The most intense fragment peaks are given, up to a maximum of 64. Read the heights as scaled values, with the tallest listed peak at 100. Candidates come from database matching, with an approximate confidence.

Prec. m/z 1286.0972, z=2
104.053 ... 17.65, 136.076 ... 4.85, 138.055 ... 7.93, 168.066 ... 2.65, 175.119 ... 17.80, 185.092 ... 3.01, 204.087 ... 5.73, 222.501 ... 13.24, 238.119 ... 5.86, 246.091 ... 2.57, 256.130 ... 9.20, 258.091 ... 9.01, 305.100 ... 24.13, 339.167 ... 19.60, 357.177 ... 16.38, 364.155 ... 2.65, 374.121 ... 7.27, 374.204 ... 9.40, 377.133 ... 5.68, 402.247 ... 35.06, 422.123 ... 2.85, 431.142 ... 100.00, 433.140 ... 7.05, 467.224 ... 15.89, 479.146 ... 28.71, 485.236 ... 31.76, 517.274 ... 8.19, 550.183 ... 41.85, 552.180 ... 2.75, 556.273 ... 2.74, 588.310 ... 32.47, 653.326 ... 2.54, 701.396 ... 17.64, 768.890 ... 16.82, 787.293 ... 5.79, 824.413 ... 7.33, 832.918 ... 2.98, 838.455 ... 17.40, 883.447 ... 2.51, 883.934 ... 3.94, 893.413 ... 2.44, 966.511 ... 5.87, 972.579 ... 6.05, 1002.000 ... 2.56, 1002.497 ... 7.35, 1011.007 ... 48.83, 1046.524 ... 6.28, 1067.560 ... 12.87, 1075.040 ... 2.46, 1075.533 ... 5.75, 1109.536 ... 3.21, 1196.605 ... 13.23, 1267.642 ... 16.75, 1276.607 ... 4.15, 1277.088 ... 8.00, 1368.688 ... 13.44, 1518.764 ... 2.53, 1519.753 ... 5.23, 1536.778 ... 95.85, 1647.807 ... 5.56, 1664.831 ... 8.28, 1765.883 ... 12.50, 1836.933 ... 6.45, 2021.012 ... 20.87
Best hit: MMC(cam)GAPSATQPATAETQHIADQVR
Posterior probability: 99%
Chemical formula: C104H171N33O37S3
Calculated mass: 2570.1676 Da
Bond coverage: 18 of 23
Measured neutral mass: 2570.180 Da
Order not shown by the fragments: M1-C3, P6-S7, P11-A12, Q22-V23
Fragment assignments: 1536.778 [y14] | 1011.007 [y19^2] | 402.247 [y3] | 588.310 [y5] | 485.236 [internal PSATQ] | 2021.012 [y19] | 175.119 [y1] | 104.053 [imm M] | 701.396 [y6] | 838.455 [y7] | 768.890 [y14^2] | 1267.642 [y11] | 357.177 [internal PSAT] | 1368.688 [y12] | 1196.605 [y10] | 1067.560 [y9] | 1765.883 [y16] | 256.130 [internal APS] | 1664.831 [y15] | 517.274 [y4] | 1277.088 [precursor-H2O^2] | 1002.497 [y19-NH3^2] | 824.413 [y15-NH3^2] | 1836.933 [y17] | 1046.524 [y20^2] | 966.511 [y8] | 238.119 [internal APS-H2O] | 1075.533 [y21^2 iso1] | 1647.807 [y15-NH3] | 1519.753 [y14-NH3] | 185.092 [internal PS] | 832.918 [y15^2] | 1002.000 [y19-H2O^2] | 1518.764 [y14-H2O] | 883.447 [y16^2] | 1075.040 [y21^2]

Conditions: Organism(s): Homo sapiens. Proteins were cut into peptides with trypsin. Spectra were acquired by HCD fragmentation.